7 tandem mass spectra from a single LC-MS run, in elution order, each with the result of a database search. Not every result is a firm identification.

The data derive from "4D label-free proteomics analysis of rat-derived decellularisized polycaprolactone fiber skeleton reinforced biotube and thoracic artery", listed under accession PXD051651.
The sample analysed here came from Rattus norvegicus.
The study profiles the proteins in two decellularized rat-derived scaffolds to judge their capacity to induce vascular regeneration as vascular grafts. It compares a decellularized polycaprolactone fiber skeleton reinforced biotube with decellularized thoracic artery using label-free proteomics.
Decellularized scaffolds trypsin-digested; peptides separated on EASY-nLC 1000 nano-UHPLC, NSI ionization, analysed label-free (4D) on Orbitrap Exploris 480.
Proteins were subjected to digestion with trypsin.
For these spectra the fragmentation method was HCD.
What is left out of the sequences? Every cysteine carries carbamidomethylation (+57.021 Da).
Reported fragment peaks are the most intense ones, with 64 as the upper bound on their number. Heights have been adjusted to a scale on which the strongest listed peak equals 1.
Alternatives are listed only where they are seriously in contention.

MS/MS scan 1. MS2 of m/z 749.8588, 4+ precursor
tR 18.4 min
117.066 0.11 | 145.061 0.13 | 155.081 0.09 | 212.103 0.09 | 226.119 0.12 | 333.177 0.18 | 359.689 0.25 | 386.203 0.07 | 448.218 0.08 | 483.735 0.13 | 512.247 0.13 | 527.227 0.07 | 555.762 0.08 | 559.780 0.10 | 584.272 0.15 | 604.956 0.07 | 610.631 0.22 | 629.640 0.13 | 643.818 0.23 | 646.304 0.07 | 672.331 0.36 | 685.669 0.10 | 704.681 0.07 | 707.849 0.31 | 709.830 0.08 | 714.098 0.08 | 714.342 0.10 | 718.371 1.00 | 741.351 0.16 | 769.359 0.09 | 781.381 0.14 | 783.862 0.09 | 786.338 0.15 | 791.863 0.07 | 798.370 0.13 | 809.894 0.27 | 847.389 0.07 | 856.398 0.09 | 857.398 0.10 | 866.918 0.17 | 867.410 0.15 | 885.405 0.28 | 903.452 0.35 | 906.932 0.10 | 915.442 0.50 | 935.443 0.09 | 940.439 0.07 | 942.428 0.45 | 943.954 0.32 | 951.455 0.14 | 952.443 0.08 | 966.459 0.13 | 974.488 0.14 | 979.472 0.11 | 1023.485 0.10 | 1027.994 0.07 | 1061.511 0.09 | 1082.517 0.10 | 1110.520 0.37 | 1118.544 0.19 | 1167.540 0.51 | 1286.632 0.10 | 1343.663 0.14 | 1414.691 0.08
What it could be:
#1 GSP(ox)GERGEVGPAGPNGFAGP(ox)AGSAGQP(ox)GAKGEK	very low
Observed mass: 2995.406 Da
Peak labels: 117.07 [a2], 145.06 [b2], 155.08 [GP internal], 212.10 [PN internal], 226.12 [GPA internal], 333.18 [y3], 386.20 [AKGE internal], 555.76 [b12^2+], 584.27 [b13^2+], 610.63 [y20^3+], 629.64 [y21^3+], 643.82 [y14^2+], 672.33 [y15^2+], 685.67 [y23^3+], 704.68 [y24^3+], 707.85 [y16^2+], 781.38 [y17^2+], 786.34 [b8], 791.86 [b17^2+], 809.89 [y18^2+], 847.39 [b19-NH3^2+], 866.92 [y19^2+], 885.41 [b9], 906.93 [y20-NH3^2+], 915.44 [y20^2+], 935.44 [y21-NH3^2+], 942.43 [b10], 943.95 [y21^2+], 951.46 [y31^3+], 979.47 [y22^2+], 1027.99 [y23^2+], 1082.52 [a12], 1110.52 [b12], 1167.54 [b13], 1286.63 [y14], 1343.66 [y15], 1414.69 [y16]

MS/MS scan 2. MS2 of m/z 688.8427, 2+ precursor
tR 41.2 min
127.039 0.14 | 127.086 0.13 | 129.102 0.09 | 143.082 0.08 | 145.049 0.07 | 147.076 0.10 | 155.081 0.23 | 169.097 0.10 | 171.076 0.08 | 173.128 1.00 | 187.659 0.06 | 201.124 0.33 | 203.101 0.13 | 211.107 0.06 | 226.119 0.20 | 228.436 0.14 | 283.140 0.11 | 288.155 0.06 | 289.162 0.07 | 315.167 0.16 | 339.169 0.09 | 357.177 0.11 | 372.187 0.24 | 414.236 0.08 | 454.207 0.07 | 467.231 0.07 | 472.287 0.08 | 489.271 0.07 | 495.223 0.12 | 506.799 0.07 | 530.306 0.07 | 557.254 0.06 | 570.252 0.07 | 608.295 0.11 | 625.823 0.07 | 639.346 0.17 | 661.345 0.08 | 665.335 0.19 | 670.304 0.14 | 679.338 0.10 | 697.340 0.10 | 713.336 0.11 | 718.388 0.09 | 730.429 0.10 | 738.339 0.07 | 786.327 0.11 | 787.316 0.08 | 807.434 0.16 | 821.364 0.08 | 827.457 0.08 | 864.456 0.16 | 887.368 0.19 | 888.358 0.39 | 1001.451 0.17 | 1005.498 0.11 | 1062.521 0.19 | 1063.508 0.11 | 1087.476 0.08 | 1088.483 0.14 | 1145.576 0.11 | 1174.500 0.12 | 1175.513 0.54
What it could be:
#1 GETGPAGPAGPIGPAGA	fairly high
Mods: none
Observed mass: 1375.671 Da
Residues the ladder does not order: G1-A6, P8-A9, G10-I12, P14-A15, G16-A17
Peak labels: 147.08 [y2], 315.17 [y4], 372.19 [y5], 495.22 [b6-H2O], 570.25 [b7], 639.35 [y8], 738.34 [b9], 807.43 [y10], 864.46 [y11], 1005.50 [b12], 1062.52 [b13]

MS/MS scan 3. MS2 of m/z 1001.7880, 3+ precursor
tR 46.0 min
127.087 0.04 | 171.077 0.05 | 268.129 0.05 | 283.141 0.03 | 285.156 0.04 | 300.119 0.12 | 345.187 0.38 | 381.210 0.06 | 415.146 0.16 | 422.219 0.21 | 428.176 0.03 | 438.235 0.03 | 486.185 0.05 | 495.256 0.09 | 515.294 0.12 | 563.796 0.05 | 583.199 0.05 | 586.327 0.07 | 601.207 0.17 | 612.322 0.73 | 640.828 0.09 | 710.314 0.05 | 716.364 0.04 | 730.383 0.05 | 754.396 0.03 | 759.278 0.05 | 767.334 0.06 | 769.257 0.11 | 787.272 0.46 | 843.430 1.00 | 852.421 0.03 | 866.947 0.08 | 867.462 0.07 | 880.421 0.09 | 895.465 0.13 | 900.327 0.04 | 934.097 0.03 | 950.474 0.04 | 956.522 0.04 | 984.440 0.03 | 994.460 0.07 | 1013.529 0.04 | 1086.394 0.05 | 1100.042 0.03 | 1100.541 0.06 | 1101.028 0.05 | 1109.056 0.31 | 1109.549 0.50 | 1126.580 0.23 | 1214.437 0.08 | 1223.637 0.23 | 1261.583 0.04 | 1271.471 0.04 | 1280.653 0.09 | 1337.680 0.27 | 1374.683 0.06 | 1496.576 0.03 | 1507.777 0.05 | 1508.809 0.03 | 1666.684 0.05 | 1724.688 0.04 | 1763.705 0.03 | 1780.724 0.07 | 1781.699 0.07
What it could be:
#1 GEP(ox)GEDGEP(ox)GEQGPQGLGGPP(ox)GLP(ox)GSAGLP(ox)GR	medium
Observed mass: 3002.342 Da
Peak labels: 171.08 [P(ox)G internal], 268.13 [GPP(ox) internal], 283.14 [QGP internal], 285.16 [y6-NH3^2+], 300.12 [b3], 345.19 [y3], 381.21 [PP(ox)GL internal], 415.15 [P(ox)GED internal], 422.22 [y9^2+], 428.18 [P(ox)GEQ internal], 486.19 [b5], 515.29 [y5], 563.80 [y12^2+], 583.20 [b6-H2O], 586.33 [y6], 601.21 [b6], 612.32 [y13^2+], 640.83 [y14^2+], 730.38 [y8], 754.40 [y17^2+], 759.28 [a8], 769.26 [b8-H2O], 787.27 [b8], 843.43 [y9], 866.95 [y19^2+], 895.47 [y20^2+], 900.33 [b9], 950.47 [y21-H2O^2+], 956.52 [y10], 1013.53 [y11], 1086.39 [b11], 1100.04 [y24-H2O^2+], 1100.54 [y24-NH3^2+], 1109.06 [y24^2+], 1109.55 [y12-NH3], 1126.58 [y12], 1214.44 [b12], 1223.64 [y13], 1271.47 [b13], 1280.65 [y14], 1337.68 [y15], 1496.58 [b15], 1507.78 [y17], 1666.68 [b17], 1763.71 [b19-NH3], 1780.72 [b19]

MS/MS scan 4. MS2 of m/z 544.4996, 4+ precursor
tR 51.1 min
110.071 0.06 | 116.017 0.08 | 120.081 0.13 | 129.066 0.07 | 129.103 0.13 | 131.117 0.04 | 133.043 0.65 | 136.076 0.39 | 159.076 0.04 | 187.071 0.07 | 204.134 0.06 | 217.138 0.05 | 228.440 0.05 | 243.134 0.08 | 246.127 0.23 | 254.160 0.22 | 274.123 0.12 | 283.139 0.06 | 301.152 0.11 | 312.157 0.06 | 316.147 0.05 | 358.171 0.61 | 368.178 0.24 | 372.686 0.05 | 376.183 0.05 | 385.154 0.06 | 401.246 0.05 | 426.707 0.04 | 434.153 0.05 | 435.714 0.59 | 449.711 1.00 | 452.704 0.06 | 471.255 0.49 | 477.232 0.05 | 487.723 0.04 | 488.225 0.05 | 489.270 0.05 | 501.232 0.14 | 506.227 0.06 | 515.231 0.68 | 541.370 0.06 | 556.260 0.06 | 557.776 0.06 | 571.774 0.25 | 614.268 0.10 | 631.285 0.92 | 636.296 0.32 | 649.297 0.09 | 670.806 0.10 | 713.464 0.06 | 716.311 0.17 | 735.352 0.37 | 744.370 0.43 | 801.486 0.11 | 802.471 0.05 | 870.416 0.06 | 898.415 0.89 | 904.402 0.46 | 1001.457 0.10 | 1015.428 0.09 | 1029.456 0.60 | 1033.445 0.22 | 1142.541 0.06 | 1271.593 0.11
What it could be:
#1 RPHETGGYMLECLCLGN(-nh3)GK	medium
Observed mass: 2173.969 Da
Peak labels: 110.07 [Imm-H], 129.10 [y1-H2O], 133.04 [Imm-C(cam)], 136.08 [Imm-Y], 159.08 [TG internal], 204.13 [y2], 243.13 [LE internal], 246.13 [CL-CO internal], 254.16 [b2], 274.12 [CL internal], 283.14 [y3-H2O], 301.15 [y3], 316.15 [y6^2+], 358.17 [y4], 368.18 [b7^2+], 372.69 [y7^2+], 434.15 [CLC internal], 449.71 [b8^2+], 452.70 [y8^2+], 471.26 [y5], 506.23 [b9-H2O^2+], 515.23 [b9^2+], 571.77 [b10^2+], 631.29 [y6], 636.30 [b11^2+], 716.31 [b12^2+], 735.35 [b7], 744.37 [y7], 870.42 [a8], 898.42 [b8], 904.40 [y8], 1001.46 [a9], 1015.43 [y9-H2O], 1029.46 [b9], 1033.45 [y9], 1142.54 [b10], 1271.59 [b11]

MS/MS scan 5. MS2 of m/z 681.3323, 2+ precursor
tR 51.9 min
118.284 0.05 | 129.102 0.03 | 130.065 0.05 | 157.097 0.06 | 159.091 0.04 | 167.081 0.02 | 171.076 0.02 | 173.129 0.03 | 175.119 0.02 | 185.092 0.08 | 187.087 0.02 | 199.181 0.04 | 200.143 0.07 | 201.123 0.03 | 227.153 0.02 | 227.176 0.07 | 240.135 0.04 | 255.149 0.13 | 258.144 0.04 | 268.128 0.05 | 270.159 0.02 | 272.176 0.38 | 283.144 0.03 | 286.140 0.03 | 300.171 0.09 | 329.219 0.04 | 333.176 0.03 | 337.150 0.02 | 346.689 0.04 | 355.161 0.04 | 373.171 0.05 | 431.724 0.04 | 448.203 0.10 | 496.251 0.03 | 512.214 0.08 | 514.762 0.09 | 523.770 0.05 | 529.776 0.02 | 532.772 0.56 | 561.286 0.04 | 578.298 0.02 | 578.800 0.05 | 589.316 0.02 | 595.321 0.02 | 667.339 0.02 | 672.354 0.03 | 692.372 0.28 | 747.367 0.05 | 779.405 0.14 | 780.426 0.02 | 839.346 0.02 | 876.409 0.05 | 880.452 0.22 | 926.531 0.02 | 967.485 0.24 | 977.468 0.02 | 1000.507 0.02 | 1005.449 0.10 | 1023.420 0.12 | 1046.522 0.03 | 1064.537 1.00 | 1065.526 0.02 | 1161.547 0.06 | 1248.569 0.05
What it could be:
#1 LSGVEEWIN(deam)GEK	fairly high
Mods: deamidation on N9
Observed mass: 1360.650 Da
Residues the ladder does not order: G10-K12
Peak labels: 129.10 [y1-H2O], 159.09 [Imm-W], 173.13 [a2], 201.12 [b2], 240.14 [b3-H2O], 258.14 [b3], 333.18 [y3], 448.20 [y4], 561.29 [y5], 747.37 [y6], 876.41 [y7], 1005.45 [y8], 1161.55 [y10], 1248.57 [y11]

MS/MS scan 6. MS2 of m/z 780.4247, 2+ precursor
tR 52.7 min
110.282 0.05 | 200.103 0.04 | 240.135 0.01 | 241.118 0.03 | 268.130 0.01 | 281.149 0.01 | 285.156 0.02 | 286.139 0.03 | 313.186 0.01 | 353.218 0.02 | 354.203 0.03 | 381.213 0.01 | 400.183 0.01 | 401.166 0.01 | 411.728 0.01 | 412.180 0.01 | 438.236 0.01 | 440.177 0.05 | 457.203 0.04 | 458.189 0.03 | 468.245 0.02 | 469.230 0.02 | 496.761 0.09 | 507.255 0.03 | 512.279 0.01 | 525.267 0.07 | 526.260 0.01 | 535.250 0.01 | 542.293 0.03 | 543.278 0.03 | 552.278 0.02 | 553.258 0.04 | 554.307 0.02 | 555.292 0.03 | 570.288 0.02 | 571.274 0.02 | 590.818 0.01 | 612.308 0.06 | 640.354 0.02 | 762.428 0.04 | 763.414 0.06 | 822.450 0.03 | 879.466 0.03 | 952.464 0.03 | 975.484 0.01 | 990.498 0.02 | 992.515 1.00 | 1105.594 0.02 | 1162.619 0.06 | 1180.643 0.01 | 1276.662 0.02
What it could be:
#1 AQIQAQKPSIDVVY	fairly high
Mods: none
Observed mass: 1558.835 Da
Residues the ladder does not order: A1-Q2, Q4-A5, Q6-D11, V13-Y14
Peak labels: 200.10 [b2], 281.15 [y2], 313.19 [b3], 468.25 [b9-NH3^2+], 512.28 [b5], 590.82 [b11^2+], 1162.62 [b11-H2O]

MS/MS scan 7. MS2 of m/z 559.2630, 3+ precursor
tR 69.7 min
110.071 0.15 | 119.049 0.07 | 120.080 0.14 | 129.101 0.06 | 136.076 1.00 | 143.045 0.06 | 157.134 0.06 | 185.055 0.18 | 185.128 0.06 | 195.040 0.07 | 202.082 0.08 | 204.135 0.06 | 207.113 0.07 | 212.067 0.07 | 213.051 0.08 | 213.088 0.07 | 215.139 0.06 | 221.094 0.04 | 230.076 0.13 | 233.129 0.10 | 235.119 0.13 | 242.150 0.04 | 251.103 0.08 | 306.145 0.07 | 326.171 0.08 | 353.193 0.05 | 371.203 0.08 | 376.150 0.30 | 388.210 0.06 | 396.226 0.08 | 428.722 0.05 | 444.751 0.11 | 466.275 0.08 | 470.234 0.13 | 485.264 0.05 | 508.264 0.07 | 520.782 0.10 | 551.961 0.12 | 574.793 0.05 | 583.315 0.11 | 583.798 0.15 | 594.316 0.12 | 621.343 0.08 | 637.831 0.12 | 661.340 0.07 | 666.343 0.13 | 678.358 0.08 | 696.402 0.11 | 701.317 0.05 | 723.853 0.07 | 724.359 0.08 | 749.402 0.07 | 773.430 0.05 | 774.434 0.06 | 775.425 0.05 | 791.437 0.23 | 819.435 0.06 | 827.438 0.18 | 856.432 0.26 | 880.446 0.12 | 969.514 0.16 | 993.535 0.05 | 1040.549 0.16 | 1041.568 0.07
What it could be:
#1 DNN(deam)GSFALCLLHEGK	fairly high
Mods: deamidation on N3
Observed mass: 1674.767 Da
Residues the ladder does not order: D1-N2, H12-E13, G14-K15
Peak labels: 110.07 [Imm-H], 120.08 [Imm-F], 129.10 [y1-H2O], 202.08 [a2], 204.14 [y2], 212.07 [b2-H2O], 213.05 [b2-NH3], 230.08 [b2], 306.15 [SFA internal], 428.72 [y7^2+], 470.23 [y4], 485.26 [y8^2+], 520.78 [y9^2+], 583.32 [y5], 594.32 [y10^2+], 637.83 [y11^2+], 666.34 [y12^2+], 696.40 [y6], 723.85 [y13^2+], 724.36 [y13^2+ 13C], 856.43 [y7], 969.51 [y8], 1040.55 [y9]